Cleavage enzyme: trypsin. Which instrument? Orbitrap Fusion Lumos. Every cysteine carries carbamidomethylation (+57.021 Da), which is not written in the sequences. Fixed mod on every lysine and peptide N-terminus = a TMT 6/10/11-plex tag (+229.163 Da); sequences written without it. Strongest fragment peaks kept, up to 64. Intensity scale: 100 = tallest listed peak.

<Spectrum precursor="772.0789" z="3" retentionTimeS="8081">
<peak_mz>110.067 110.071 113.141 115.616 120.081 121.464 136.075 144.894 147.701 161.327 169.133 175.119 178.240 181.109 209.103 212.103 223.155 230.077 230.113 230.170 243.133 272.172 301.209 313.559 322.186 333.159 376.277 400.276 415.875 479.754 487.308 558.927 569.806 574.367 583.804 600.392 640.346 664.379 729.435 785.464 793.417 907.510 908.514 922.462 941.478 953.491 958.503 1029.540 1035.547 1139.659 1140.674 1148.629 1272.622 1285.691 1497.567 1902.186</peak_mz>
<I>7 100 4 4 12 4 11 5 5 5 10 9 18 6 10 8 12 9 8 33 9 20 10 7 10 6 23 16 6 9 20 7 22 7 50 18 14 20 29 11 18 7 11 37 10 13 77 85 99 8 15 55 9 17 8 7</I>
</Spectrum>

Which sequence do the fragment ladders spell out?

Precursor at m/z 772.0789 and 3+, hence neutral mass 2313.215 Da.

y series read C-terminus first; origin at water plus a proton (19.018):
y1 175.119: +156.101 = R
y2 322.186: +147.067 = F
y ion 664.379: +342.193 = a gap consistent with R + W
y ion 793.417: +129.038 = E
y ion 922.462: +129.045 = E
y ion 1035.547: +113.085 = L/I
y ion 1148.629: +113.082 = L/I
y ion 1285.691: +137.062 = H
Gap between the last y ion and the whole peptide (MH+): 1028.53 = an unresolved gap

The b ladder begins at 1.007 (a proton) and is read from the N-terminus:
b1 301.209: +300.202 = A with the terminal +229.16
b2 400.276: +99.067 = V
b3 487.308: +87.032 = S
b4 600.392: +113.084 = L/I
b5 729.435: +129.043 = E
b7 958.503: +229.068 = a gap consistent with D + N
b8 1029.540: +71.037 = A

Sequence with mass gaps: AVSLE[gap 229.068]AHLLEE[gap 342.193]FR. L is written for L/I.

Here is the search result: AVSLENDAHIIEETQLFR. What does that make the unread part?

229.068: ND, 229.070 by calculation
342.193: TQL, 342.190 by calculation
Total: 2313.217 Da calculated, 2313.215 Da from the precursor.

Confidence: secure
Annotated peaks: 110.071 [Imm-H], 120.081 [Imm-F], 175.119 [y1], 181.109 [AH-CO internal], 209.103 [AH internal], 212.103 [TQ-H2O internal], 230.077 [ND internal], 230.113 [TQ internal], 230.170 [cleaved tag], 243.133 [LE internal], 301.209 [b1], 322.186 [y2], 400.276 [b2], 487.308 [b3], 583.804 [b9(2+)], 600.392 [b4], 640.346 [b10(2+)], 664.379 [y5], 729.435 [b5], 793.417 [y6], 922.462 [y7], 941.478 [b7-NH3], 958.503 [b7], 1029.540 [b8], 1035.547 [y8], 1148.629 [y9], 1285.691 [y10]